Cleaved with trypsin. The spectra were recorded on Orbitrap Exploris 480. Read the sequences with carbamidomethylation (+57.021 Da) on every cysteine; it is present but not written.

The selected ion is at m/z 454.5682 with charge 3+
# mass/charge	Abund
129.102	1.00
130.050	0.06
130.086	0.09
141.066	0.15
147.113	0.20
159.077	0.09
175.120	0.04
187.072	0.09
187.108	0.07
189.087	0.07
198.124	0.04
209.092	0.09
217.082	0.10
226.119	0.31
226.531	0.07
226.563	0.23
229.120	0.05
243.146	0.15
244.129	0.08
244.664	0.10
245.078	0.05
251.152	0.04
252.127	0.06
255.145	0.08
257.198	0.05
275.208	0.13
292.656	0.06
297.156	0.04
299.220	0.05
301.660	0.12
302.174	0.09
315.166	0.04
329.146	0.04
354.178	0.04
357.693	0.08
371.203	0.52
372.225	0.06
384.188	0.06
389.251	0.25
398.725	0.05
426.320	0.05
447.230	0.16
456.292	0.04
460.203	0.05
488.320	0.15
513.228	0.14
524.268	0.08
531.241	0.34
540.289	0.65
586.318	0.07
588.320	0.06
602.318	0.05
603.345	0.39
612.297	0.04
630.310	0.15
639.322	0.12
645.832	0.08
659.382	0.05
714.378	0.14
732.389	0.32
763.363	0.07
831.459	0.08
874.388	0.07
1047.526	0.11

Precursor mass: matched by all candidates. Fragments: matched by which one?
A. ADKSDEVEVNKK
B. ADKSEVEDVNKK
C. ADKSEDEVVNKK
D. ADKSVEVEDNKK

The peptide is ADKSEVEDVNKK (B). In terms of matched b and y ions, the counts are 12 for A, 18 for B, 14 for C and 11 for D.

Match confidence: secure
Peak assignments:
129.102 → y1-H2O
130.086 → y1-NH3
147.113 → y1
159.077 → a2
187.072 → b2
189.087 → internal SE-CO
217.082 → internal SE
229.120 → internal EV
243.146 → internal NK
244.129 → internal DK
244.664 → y4²⁺
245.078 → internal ED
257.198 → y2-H2O
275.208 → y2
297.156 → b3-H2O
302.174 → y5²⁺
315.166 → b3
329.146 → internal DVN
357.693 → y6-H2O²⁺
372.225 → y3-NH3
384.188 → b4-H2O
389.251 → y3
460.203 → internal DKSE
488.320 → y4
513.228 → b5-H2O
524.268 → y9²⁺
531.241 → b5
586.318 → y5-NH3
588.320 → y10²⁺
602.318 → a6
603.345 → y5
612.297 → b6-H2O
630.310 → b6
645.832 → y11²⁺
714.378 → y6-H2O
732.389 → y6
831.459 → y7
874.388 → b8
1047.526 → y9